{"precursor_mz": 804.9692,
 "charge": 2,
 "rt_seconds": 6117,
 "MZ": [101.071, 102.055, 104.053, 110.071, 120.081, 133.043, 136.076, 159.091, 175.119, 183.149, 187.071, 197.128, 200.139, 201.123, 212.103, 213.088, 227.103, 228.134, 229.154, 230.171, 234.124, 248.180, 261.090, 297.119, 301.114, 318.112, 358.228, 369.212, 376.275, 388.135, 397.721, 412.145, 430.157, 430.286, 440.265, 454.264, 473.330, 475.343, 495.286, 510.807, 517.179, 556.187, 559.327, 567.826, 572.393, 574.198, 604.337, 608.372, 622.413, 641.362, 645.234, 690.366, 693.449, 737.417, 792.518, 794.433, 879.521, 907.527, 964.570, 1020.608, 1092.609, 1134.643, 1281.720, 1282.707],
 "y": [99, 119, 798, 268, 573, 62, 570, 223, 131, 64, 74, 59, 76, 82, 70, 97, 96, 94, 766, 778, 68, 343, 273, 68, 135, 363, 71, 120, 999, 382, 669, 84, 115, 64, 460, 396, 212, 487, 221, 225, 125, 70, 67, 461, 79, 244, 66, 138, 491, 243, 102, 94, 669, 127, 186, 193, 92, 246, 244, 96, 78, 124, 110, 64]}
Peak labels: {"229.15": "y2 +PL", "358.23": "b1 +[+229.1629]-Q", "495.29": "b2 +H", "608.37": "b3 +L", "737.42": "b4 +E", "794.43": "b5 +G", "907.53": "b6 +I", "454.26": "b6 2+", "1020.61": "b7 +L", "510.81": "b7 2+", "1134.64": "b8 +N", "567.83": "b8 2+", "1281.72": "b9 +F", "641.36": "b9 2+", "879.52": "a6", "101.07": "imm Q", "102.06": "imm E", "110.07": "imm H", "120.08": "imm F", "230.17": "tag ion"}
Possible identities:
* [+229.1629]-QHLEGILNFVPL (near certain)
Theoretical neutral mass: 1607.9238 Da; Precursor error: +0.0 ppm; Cleavages seen: 10 of 11; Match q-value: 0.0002; Protein match: Complement C2 (C2, Q3SYW2); Position in protein: 739-750; Residues the ladder does not order: P11-L12

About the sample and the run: The sample comes from Bos taurus. Sample details: material: serum; time: 12-24 h after calving; mixed groups: retained placenta and physiologic puerperium samples plus pooled internal standard. Peptides were generated by digestion with trypsin. Spectra were acquired on Q Exactive.